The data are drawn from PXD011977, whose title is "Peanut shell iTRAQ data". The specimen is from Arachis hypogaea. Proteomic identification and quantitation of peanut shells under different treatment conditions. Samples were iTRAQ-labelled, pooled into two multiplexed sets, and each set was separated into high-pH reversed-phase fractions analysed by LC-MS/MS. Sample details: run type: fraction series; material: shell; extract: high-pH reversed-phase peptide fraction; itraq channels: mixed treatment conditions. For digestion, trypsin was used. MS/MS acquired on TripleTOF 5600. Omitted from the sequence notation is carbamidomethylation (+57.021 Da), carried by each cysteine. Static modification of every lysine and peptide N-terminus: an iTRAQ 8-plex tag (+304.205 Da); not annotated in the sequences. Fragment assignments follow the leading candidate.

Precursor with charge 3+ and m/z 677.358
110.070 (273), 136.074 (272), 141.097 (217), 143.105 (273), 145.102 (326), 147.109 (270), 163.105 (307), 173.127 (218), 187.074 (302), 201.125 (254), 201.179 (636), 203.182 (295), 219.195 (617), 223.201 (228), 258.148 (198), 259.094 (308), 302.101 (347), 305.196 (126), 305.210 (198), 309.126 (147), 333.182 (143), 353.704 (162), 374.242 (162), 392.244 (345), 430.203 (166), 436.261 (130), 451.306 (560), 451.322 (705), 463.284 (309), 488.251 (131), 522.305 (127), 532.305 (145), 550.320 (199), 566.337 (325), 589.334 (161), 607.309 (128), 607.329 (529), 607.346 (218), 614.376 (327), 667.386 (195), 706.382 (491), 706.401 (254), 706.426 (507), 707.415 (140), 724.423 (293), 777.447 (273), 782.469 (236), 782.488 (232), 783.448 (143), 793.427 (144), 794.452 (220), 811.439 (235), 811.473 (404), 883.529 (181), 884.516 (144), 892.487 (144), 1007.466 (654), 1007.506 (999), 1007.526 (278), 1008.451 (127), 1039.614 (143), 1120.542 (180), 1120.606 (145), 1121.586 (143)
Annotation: 451.32 y1 +K, 566.34 y2 +D, 667.39 y3 +T, 724.42 y4 +G, 811.44 y5 +S, 392.24 b1 +S, 463.28 b2 +A, 550.32 b3 +S, 607.33 b4 +G, 706.40 b5 +V, 777.45 b6 +A, 1007.51 b8 +DD, 353.70 y4-H2O^2+, 793.43 y5-H2O, 892.49 y6-H2O, 1120.61 y8-H2O, 1121.59 y8-NH3, 532.31 b3-H2O, 589.33 b4-H2O, 302.10 ADD internal, 305.21 whole tag
Hits: {"SASGVADDLVSGTDK": "99%"}
Calculated monoisotopic mass: 2029.0789 Da
Share of listed intensity explained: 35%
Species: Arachis hypogaea
Measured neutral mass: 2029.052 Da
Residues whose order the peaks leave open: L9-V10